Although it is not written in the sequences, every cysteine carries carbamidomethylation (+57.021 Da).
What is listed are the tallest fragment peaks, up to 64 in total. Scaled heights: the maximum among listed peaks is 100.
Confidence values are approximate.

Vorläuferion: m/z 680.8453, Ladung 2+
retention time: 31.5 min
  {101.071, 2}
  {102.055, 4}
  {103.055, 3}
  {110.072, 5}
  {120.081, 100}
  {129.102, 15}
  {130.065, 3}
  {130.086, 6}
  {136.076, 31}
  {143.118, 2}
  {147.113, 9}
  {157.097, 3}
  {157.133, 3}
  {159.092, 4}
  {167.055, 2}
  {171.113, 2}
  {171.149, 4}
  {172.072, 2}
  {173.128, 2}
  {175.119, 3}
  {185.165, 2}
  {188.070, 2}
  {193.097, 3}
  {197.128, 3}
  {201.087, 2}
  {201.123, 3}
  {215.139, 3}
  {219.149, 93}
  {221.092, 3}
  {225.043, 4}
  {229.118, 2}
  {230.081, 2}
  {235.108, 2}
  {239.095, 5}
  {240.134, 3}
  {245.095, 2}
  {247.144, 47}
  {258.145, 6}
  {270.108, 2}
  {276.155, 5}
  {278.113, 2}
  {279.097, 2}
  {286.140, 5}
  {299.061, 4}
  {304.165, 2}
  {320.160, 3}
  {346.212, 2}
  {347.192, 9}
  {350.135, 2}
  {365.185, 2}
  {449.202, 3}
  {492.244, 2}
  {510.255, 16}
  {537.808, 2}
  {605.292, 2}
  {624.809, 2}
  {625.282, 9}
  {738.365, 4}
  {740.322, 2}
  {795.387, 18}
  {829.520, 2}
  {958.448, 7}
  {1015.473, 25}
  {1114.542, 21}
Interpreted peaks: {"102.055": "immonium E", "120.081": "immonium F", "129.102": "y1-H2O", "130.086": "y1-NH3", "136.076": "immonium Y", "143.118": "internal GL-CO", "147.113": "y1", "157.097": "internal VG", "171.113": "internal GL", "193.097": "internal GY-CO", "201.087": "internal AE", "201.123": "internal LD-CO", "219.149": "a2", "221.092": "internal GY", "229.118": "internal LD", "235.108": "internal YA", "247.144": "b2", "258.145": "y2-H2O", "276.155": "y2", "278.113": "internal GYG", "279.097": "internal DY", "286.140": "internal GLD", "320.160": "internal VGY", "346.212": "b3", "347.192": "y3", "350.135": "internal DYA", "449.202": "internal YGLD", "492.244": "y4-H2O", "510.255": "y4", "625.282": "y5", "738.365": "y6", "795.387": "y7", "958.448": "y8", "1015.473": "y9", "1114.542": "y10"}
Possible peptides: {"FVVGYGLDYAEK": "confident, 99%"}
Elemental formula: C65H93N13O19
Error: +3.7 ppm
Bonds covered: 10 of 11
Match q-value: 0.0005
Residues whose order the peaks leave open: F1-V2

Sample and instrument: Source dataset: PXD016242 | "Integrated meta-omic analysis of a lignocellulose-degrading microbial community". Sample conditions: organism: SEM1b microbial consortium (Ruminiclostridium thermocellum, Coprothermobacter proteolyticus, Methanothermobacter thermautotrophicus and others); material: cells from culture; medium: spruce cellulose medium; time: 13 h. Peptides were produced with trypsin as the protease. For these measurements the instrument was Q Exactive and fragmentation was done by HCD.